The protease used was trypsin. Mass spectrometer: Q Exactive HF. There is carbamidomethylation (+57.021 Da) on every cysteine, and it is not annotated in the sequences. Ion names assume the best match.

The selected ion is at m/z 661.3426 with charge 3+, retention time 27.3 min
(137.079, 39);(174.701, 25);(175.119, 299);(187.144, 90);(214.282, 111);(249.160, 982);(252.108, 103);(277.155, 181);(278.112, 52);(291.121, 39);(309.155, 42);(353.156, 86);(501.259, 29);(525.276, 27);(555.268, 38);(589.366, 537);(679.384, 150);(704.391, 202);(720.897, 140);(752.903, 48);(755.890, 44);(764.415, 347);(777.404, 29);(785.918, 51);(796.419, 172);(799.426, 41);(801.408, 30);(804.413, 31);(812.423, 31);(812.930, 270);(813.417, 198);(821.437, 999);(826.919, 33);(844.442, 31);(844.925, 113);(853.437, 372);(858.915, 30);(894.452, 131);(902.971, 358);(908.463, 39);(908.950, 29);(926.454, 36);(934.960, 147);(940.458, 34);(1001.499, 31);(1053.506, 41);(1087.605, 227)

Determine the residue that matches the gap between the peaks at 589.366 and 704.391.
Spacing 115.025 -> aspartate (D), residue mass 115.027.

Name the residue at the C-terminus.
R, that is, arginine.

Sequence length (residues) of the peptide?
17 residues in total.

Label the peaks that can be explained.
y1	175.119
y5	589.366
y6	704.391
y10	1087.605
y12(2+)	679.384
y13(2+)	752.903
y14(2+)	796.419
y15(2+)	853.437
y16(2+)	934.960
b2	277.155
y13-CH4SO(2+)	720.897
y14-CH4SO(2+)	764.415
y15-CH4SO(2+)	821.437
y15-H2O(2+)	844.442
y15-NH3(2+)	844.925
y16-CH4SO(2+)	902.971
y16-NH3(2+)	926.454
a2	249.160
int. YN	278.112

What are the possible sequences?
LYNSM[Oxidation]NRPGTKDSTLIR
Confidence: 0.99

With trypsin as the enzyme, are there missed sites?
missed=1; after K11.

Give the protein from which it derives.
Annexin (DPMN_098065, A0A9D4R6A9), residues 264 to 280.

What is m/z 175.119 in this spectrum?
Peak at m/z 175.119, assigned y1: the last residue (R), charge 1+.